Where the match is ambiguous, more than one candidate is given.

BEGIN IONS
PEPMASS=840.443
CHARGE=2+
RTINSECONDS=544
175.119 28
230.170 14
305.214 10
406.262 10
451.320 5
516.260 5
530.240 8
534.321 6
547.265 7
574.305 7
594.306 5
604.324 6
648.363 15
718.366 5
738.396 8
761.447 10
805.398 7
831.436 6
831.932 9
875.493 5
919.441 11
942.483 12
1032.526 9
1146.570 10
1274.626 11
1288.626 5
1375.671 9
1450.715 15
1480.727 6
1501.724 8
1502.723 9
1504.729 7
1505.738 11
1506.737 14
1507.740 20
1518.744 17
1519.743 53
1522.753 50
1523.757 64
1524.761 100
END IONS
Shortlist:
  [TMTpro]-TQNINSNANMLR - 99%
Molecular formula: C62[13C]7H119N21[15N]2O23S | Intensity explained: 28% | Backbone bonds with an ion: 8 of 11 | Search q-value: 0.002 | Taxon: Mus musculus | Observed mass: 1678.871 Da
Ion assignments: 175.119: y1+ | 604.324: y5+ | 718.366: y6+ | 805.398: y7+ | 919.441: y8+ | 1032.526: y9+ | 1146.570: y10+ | 1274.626: y11+ | 406.262: b1+ | 534.321: b2+ | 648.363: b3+ | 761.447: b4+ | 875.493: b5+ | 516.260: y4-NH3+ | 1375.671: b10-NH3+ | 831.436: p-H2O++ | 831.932: p-NH3++ | 305.214: tag ion

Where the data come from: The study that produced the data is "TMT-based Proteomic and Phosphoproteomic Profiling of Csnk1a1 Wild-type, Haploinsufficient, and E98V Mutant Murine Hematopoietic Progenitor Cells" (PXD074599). Taxonomy: Mus musculus. The sample: material: hematopoietic progenitor cells; extract: total proteome; mixed genotypes: Csnk1a1 wild type, heterozygous floxed, haploinsufficient, E98V mutant; fraction: 28. Peptides were generated by digestion with trypsin. Fragmentation: HCD; instrument: Orbitrap Exploris 480.